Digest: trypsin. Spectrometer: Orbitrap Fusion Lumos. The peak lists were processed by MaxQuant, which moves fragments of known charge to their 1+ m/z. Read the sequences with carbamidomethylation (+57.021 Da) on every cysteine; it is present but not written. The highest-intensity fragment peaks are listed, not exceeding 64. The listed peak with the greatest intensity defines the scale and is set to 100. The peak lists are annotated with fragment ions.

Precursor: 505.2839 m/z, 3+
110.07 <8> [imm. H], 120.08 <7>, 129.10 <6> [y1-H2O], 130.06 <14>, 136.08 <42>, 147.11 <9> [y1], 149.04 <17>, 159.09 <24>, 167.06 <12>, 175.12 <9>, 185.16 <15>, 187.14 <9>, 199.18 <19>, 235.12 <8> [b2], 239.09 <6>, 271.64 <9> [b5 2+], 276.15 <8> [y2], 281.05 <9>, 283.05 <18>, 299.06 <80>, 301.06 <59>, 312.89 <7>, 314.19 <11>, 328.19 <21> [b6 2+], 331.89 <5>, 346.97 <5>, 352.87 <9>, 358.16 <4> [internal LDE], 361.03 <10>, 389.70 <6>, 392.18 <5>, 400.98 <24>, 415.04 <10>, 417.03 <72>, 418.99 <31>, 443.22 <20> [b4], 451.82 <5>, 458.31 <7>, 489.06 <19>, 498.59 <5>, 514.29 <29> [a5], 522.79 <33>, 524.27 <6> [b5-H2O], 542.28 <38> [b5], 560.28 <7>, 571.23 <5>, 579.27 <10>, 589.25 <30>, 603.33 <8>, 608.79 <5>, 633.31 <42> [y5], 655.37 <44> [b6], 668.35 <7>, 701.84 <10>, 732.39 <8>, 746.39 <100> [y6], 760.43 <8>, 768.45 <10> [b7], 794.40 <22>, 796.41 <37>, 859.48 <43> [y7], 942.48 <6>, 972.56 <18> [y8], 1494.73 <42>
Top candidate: HPHAVLLLDEIEK, very strong
Mods: none | Monoisotopic mass: 1512.8300 Da | Matched intensity: 34% | Backbone bonds with an ion: 8 of 12 | Precursor neutral mass: 1512.830 Da | Residues whose order the peaks leave open: H1-P2, H3-A4, D9-I11